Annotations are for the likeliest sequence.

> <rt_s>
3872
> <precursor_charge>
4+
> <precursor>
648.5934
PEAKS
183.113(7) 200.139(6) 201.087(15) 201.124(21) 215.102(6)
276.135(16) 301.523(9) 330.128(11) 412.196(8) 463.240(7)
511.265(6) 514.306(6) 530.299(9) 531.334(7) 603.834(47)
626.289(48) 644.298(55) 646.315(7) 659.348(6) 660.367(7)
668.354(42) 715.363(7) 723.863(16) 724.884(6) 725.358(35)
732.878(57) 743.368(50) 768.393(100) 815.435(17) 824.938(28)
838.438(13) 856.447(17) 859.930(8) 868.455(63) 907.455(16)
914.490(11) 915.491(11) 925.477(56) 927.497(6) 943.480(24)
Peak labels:
mz,ion
768.393,y13++
868.455,y15++
732.878,y12++
925.477,b9-H2O
644.298,b6
743.368,b7
626.289,b6-H2O
603.834,y10++
668.354,y11++
725.358,b7-H2O
824.938,y14++
943.480,b9
201.124,internal-LS
856.447,b8
815.435,y7-NH3
276.135,internal-FQ
723.863,y12-H2O++
201.087,internal-AE
838.438,b8-H2O
915.491,a9
914.490,y8-NH3
330.128,internal-AEE
530.299,y9++
412.196,b4-H2O
859.930,y15-NH3++
531.334,y4
660.367,y5
463.240,b9-H2O++
183.113,internal-LS-H2O
511.265,b5-H2O
659.348,y11-H2O++
215.102,internal-VD
514.306,y4-NH3
What it could be:
#1 ESGRVDVLSLAEEFQVTAETVRR (confidence 99%)
Molecular formula: C110H183N33O39
Cleavages seen: 11 of 22

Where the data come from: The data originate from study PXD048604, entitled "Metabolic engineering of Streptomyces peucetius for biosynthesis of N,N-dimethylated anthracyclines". Species sampled: Streptomyces peucetius subsp. caesius. Protease: trypsin. How were the spectra acquired? On Q Exactive HF, using HCD.